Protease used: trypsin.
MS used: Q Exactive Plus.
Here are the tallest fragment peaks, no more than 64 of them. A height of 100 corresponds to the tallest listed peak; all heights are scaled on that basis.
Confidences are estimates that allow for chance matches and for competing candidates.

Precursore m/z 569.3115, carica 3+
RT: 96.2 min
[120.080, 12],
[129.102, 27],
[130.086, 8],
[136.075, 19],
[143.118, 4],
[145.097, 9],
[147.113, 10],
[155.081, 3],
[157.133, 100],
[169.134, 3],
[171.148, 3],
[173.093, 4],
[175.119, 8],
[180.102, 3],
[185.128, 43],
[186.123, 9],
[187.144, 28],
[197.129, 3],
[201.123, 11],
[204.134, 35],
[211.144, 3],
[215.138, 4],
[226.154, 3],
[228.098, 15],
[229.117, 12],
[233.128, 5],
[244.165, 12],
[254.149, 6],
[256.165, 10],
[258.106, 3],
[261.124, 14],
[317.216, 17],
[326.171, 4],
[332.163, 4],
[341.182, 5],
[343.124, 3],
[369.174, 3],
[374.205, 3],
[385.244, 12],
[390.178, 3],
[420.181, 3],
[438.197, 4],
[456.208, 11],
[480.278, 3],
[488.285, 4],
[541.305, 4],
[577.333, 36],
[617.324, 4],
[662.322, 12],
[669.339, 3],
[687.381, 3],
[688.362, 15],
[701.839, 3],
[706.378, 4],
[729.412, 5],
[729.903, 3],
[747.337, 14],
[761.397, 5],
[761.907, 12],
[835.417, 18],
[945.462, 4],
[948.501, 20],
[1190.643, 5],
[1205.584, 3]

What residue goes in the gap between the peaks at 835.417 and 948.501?
That is a gap of 113.084, so it matches leucine or isoleucine (L/I) (residue mass 113.084).

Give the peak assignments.
129.102: y1-H2O
130.086: y1-NH3
136.075: imm Y
147.113: y1
157.133: a2
185.128: b2
186.123: y2-H2O
204.134: y2
256.165: b3
261.124: internal-LM(ox)
317.216: y3
332.163: internal-ALM(ox)
374.205: internal-PYL
390.178: internal-M(ox)NK
480.278: y4
577.333: y5
669.339: y11++
688.362: y6-H2O
706.378: y6
761.397: y13++
835.417: y7
948.501: y8
1190.643: y10

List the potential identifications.
ALALM(ox)NKLEEPYLGK
P(correct): 99%

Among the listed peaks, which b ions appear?
b2 and b3.

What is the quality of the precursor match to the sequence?
A theoretical m/z of 569.3113 puts the error at +0.4 ppm.

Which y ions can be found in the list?
y1, y2, y3, y4, y5, y6, y7, y8, y10, y11 and y13.

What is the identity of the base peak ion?
m/z 157.133 is due to a2, that is, the first 2 residues (AL), charge 1+, minus CO.